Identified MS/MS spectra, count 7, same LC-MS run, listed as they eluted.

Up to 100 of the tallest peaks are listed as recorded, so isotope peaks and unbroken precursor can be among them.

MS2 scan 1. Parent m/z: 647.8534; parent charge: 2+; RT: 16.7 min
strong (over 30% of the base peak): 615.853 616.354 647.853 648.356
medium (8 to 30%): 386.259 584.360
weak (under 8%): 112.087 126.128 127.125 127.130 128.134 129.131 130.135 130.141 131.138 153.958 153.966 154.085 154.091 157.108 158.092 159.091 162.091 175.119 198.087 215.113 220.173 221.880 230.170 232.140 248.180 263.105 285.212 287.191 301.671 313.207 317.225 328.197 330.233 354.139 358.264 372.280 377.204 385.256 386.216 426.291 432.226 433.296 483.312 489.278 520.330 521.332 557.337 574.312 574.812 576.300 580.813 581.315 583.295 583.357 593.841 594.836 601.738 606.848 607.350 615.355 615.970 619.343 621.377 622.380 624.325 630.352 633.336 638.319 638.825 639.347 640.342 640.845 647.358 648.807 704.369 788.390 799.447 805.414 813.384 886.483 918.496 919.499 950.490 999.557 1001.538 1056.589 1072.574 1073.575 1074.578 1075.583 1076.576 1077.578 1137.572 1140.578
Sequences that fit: {"[+229.1629]-M[+15.9949]LTSQGSIGR": "90%"}
Stretches of unproven order: S4-Q5, G6-S7
Assignments:
ion	m/z
immonium R-NH3	112.087
tag reporter	126.128
tag reporter	127.125
tag reporter	127.130
tag reporter	128.134
tag reporter	129.131
tag reporter	130.135
tag reporter	130.141
tag reporter	131.138
y1-H2O	157.108
y1-NH3	158.092
y1	175.119
y2-NH3	215.113
tag ion	230.170
y2	232.140
y3-NH3	328.197
b1	377.204
b2-CH4SO	426.291
y5	489.278
p-CH4SO++	615.853
p-CH4SO++ iso1	616.354
p-NH3++	639.347
p++	647.853
p++ iso1	648.356
y7	704.369
y8-NH3	788.390
b6-CH4SO	799.447
y8	805.414
b7-CH4SO	886.483
y9	918.496
y9 iso1	919.499
b7	950.490
b9-CH4SO	1056.589

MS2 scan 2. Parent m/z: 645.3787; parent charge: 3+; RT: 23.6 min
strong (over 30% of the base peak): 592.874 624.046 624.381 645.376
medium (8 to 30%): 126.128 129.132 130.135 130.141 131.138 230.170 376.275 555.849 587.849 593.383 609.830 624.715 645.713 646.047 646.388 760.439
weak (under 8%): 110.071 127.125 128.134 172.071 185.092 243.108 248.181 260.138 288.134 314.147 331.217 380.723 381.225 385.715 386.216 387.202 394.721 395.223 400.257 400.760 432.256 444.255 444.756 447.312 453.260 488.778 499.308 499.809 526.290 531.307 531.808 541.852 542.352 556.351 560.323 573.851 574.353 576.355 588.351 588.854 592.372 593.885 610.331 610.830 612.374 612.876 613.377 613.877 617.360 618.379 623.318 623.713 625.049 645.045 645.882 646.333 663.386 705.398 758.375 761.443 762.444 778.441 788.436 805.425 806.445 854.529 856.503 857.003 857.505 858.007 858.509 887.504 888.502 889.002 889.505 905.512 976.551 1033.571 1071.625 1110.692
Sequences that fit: {"[+229.1629]-M[+15.9949]K[+229.1629]EPTIPSEAK[+229.1629]": "99%"}
Stretches of unproven order: M1-E3, P4-T5
Assignments:
ion	m/z
tag reporter	126.128
tag reporter	127.125
tag reporter	128.134
tag reporter	129.132
tag reporter	130.135
tag reporter	130.141
tag reporter	131.138
tag ion	230.170
y1	376.275
y5++	380.723
y5++ iso1	381.225
b3++	432.256
y2	447.312
b5++	531.307
b5++ iso1	531.808
y3	576.355
b6++	587.849
b6++ iso1	588.351
b6++ iso2	588.854
p-CH4SO+++	624.046
p-CH4SO+++ iso1	624.381
p-CH4SO+++ iso2	624.715
p-CH4SO+++ iso3	625.049
p+++	645.376
p+++ iso1	645.713
p+++ iso2	646.047
y4	663.386
y5	760.439
y5 iso1	761.443
y5 iso2	762.444
y6-NH3	856.503
y6-NH3 iso1	857.505
y6-NH3 iso2	858.509
y8	1071.625
b6-CH4SO	1110.692

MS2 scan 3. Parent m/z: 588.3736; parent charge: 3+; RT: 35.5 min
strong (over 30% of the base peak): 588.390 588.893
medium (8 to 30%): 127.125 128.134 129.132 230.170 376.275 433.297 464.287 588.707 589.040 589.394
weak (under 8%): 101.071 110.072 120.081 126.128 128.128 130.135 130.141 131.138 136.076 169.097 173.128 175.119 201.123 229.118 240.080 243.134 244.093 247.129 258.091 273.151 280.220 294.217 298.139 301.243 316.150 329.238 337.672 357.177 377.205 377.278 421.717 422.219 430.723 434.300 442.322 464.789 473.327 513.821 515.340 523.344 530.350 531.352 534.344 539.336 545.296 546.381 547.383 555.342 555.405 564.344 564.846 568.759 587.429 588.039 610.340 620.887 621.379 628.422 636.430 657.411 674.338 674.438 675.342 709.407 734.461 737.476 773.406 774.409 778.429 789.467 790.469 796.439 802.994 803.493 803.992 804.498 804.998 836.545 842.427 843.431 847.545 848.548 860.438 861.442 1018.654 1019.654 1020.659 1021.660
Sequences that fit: {"[+229.1629]-K[+229.1629]PAGDVTLFK[+229.1629]": "99%"}
Stretches of unproven order: P2-D5
Assignments:
ion	m/z
immonium F	120.081
tag reporter	126.128
tag reporter	127.125
tag reporter	128.128
tag reporter	128.134
tag reporter	129.132
tag reporter	130.135
tag reporter	130.141
tag reporter	131.138
tag ion	230.170
b1++	294.217
y1	376.275
y1 iso1	377.278
b5++	464.287
b5++ iso1	464.789
b6++	513.821
y2	523.344
b7-H2O++	555.342
b7++	564.344
b7++ iso1	564.846
b8++	620.887
y3	636.430
y4	737.476
y5	836.545
Looks chimeric with: [+229.1629]-M[+15.9949]PAEVSIDQLGK[+229.1629] (3+, m/z 588.00): y2 433.297, b3 545.296, y3 546.381, b4 674.338, y4 674.438, b5 773.406, y5 789.467, b6 860.438

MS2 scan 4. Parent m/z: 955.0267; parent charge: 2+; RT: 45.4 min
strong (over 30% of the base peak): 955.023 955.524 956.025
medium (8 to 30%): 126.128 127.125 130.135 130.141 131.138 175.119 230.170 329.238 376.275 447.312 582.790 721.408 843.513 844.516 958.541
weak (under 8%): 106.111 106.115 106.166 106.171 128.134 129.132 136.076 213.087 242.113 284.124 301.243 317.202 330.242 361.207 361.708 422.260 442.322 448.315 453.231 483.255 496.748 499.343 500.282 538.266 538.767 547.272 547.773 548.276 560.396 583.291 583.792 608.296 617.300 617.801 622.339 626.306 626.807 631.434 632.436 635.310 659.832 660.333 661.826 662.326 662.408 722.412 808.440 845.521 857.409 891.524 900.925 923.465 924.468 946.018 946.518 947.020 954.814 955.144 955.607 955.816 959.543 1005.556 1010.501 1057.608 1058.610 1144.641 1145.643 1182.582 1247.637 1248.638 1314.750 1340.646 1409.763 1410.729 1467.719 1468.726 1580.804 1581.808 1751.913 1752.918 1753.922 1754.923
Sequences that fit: {"[+229.1629]-VLGYGSAQFGSLPVER": "99%"}
Stretches of unproven order: G5-Q8, F9-L12, P13-E15
Assignments:
ion	m/z
tag reporter	126.128
tag reporter	127.125
tag reporter	128.134
tag reporter	129.132
tag reporter	130.135
tag reporter	130.141
tag reporter	131.138
immonium Y	136.076
y1	175.119
tag ion	230.170
a1	301.243
b1	329.238
b1 iso1	330.242
b2	442.322
y4-NH3	483.255
b3	499.343
y4	500.282
b4	662.408
p-H2O++	946.018
p-H2O++ iso1	946.518
p-H2O++ iso2	947.020
p++	955.023
p++ iso1	955.524
p++ iso2	956.025
b8	1005.556
y12	1247.637
y12 iso1	1248.638
b12	1409.763
y14	1467.719
y14 iso1	1468.726
y15	1580.804
y15 iso1	1581.808

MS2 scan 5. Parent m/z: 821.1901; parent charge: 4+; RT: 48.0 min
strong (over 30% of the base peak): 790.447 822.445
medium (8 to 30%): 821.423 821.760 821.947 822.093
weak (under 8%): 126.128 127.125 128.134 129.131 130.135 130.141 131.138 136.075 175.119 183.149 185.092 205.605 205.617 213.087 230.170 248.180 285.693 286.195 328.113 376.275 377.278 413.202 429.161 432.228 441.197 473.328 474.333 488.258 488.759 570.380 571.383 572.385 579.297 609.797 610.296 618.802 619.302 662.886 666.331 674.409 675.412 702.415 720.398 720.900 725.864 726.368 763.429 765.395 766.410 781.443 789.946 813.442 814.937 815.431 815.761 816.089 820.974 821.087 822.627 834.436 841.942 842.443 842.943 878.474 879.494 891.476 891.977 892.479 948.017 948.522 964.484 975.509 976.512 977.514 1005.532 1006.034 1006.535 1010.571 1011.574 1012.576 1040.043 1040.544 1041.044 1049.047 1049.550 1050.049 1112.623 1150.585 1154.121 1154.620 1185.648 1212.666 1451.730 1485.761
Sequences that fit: {"[+229.1629]-YFAGLADK[+229.1629]DGGEVIDSPIPDSTSTVIR": "90%"}
Stretches of unproven order: Y1-L5, A6-K8, G10-E12, P17-I18, P19-D20, S21-I26
Assignments:
ion	m/z
tag reporter	126.128
tag reporter	127.125
tag reporter	128.134
tag reporter	129.131
tag reporter	130.135
tag reporter	130.141
tag reporter	131.138
immonium Y	136.075
y1	175.119
tag ion	230.170
internal-IDSP	413.202
y9++	488.258
y9++ iso1	488.759
b8++	662.886
b9++	720.398
b9++ iso1	720.900
y7	763.429
b5	781.443
y22+++	834.436
b12++	841.942
b12++ iso1	842.443
b12++ iso2	842.943
b13++	891.476
b13++ iso1	891.977
b13++ iso2	892.479
b14++	948.017
b14++ iso1	948.522
y9	975.509
y9 iso1	976.512
y9 iso2	977.514
b15++	1005.532
b15++ iso1	1006.034
b15++ iso2	1006.535
b16-H2O++	1040.043
b16-H2O++ iso1	1040.544
b16-H2O++ iso2	1041.044
b16++	1049.047
b16++ iso1	1049.550
b16++ iso2	1050.049
b18++	1154.121
b18++ iso1	1154.620
y11	1185.648

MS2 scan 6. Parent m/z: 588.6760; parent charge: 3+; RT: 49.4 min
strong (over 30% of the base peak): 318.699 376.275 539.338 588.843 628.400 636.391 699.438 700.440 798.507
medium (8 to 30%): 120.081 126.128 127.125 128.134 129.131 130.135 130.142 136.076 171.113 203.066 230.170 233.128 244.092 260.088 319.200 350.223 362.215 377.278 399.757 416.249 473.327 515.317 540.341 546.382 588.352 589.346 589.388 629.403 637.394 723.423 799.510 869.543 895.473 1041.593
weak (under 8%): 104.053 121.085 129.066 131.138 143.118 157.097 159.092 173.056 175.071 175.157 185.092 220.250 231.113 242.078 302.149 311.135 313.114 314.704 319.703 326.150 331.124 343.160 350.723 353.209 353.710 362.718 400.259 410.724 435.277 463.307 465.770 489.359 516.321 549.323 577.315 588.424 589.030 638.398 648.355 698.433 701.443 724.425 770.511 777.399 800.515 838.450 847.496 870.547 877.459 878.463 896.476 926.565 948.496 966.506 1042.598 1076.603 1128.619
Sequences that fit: {"[+229.1629]-WVLAVAGDSPYK[+229.1629]": "99%"}
Stretches of unproven order: none
Assignments:
ion	m/z
tag reporter	126.128
tag reporter	127.125
tag reporter	128.134
internal-AG	129.066
tag reporter	129.131
tag reporter	130.135
tag reporter	130.142
tag reporter	131.138
immonium Y	136.076
internal-AV-CO	143.118
internal-SP-CO	157.097
immonium W	159.092
internal-AV	171.113
internal-GD	173.056
internal-DS-CO	175.071
internal-SP	185.092
internal-DS	203.066
tag ion	230.170
internal-GDS-H2O	242.078
internal-AGD	244.092
internal-GDS	260.088
y3++	318.699
y3++ iso1	319.200
y3++ iso2	319.703
internal-AGDS	331.124
internal-VAGD	343.160
y4-H2O++	353.209
y4-H2O++ iso1	353.710
y4++	362.215
y4++ iso1	362.718
y1	376.275
y1 iso1	377.278
y5-H2O++	410.724
b1	416.249
b2	515.317
b2 iso1	516.321
y2	539.338
y2 iso1	540.341
b3	628.400
b3 iso1	629.403
y3	636.391
y3 iso1	637.394
y3 iso2	638.398
b4	699.438
b4 iso1	700.440
b4 iso2	701.443
y4	723.423
y4 iso1	724.425
a5	770.511
b5	798.507
b5 iso1	799.510
b5 iso2	800.515
y5	838.450
b6	869.543
b6 iso1	870.547
y6-H2O	877.459
y6-H2O iso1	878.463
y6	895.473
y6 iso1	896.476
b7	926.565
y7-H2O	948.496
y7	966.506
b8	1041.593
b8 iso1	1042.598
b9	1128.619

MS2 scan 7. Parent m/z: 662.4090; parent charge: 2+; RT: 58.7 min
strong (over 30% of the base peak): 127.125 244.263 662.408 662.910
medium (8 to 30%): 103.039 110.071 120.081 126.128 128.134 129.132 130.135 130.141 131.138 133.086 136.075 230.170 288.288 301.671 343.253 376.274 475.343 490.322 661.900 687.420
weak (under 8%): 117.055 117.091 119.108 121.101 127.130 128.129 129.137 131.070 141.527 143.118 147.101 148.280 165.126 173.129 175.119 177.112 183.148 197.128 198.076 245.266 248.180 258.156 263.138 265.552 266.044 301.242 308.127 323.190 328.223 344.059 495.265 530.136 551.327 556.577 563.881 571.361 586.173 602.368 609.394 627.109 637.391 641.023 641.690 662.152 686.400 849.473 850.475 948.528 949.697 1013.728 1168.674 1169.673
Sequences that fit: {"[+229.1629]-LFFPDVK[+229.1629]": "95%"}
Stretches of unproven order: P4-D5
Assignments:
ion	m/z
immonium F	120.081
tag reporter	126.128
tag reporter	127.125
tag reporter	127.130
tag reporter	128.129
tag reporter	128.134
tag reporter	129.132
tag reporter	129.137
tag reporter	130.135
tag reporter	130.141
tag reporter	131.138
tag ion	230.170
b1	343.253
y1	376.274
y2	475.343
b2	490.322
a3	609.394
b3	637.391
p++	662.408
p++ iso1	662.910
y4	687.420
b5	849.473
b5 iso1	850.475
b6	948.528

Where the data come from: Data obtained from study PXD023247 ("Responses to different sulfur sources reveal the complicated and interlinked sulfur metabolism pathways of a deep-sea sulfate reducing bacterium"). Species of origin: Oceanidesulfovibrio marinus. Sample details: run type: fraction series; strain: CS1; material: cells. Protein cleavage by trypsin. Note that the data were acquired on Q Exactive Plus with HCD fragmentation.